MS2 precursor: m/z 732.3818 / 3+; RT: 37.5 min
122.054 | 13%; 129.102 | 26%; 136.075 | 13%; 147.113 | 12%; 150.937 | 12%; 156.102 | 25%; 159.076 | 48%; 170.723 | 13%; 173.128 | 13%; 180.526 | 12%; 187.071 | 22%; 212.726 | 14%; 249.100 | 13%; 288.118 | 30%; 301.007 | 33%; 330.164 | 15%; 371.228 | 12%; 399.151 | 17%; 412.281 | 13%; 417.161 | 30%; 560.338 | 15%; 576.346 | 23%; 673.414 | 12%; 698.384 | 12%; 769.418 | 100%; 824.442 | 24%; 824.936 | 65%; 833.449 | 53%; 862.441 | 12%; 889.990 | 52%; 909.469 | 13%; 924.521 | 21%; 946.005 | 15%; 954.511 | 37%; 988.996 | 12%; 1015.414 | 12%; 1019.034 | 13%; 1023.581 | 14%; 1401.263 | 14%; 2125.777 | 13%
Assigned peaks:
129.102: y1-H2O
147.113: y1
159.076: b2
187.071: int(GE)
288.118: b3
399.151: b4-H2O
417.161: b4
560.338: y4
576.346: y9++
673.414: y5
698.384: y11++
769.418: y13++
824.442: y14-H2O++
824.936: y14-NH3++
833.449: y14++
889.990: y15++
924.521: y7
946.005: y16-NH3++
954.511: y16++
1019.034: y17++
1023.581: y8
Plausible peptides:
- TGEELQAAEDKVNHLNK[Lactyl]VK - 85%
Chemical formula: C93H155N27O34; Monoisotopic mass: 2194.1230 Da; Precursor error: +0.3 ppm; Explained intensity: 70%; Backbone bonds with an ion: 12 of 18; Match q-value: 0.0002

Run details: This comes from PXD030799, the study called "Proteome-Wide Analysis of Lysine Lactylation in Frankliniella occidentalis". Sample organism: Frankliniella sp. BIOUG14947-G11. The sample: material: whole insect; extract: anti-lactyllysine immunoaffinity enrichment. Digestion was done with trypsin. Data were collected with HCD fragmentation on Q Exactive HF.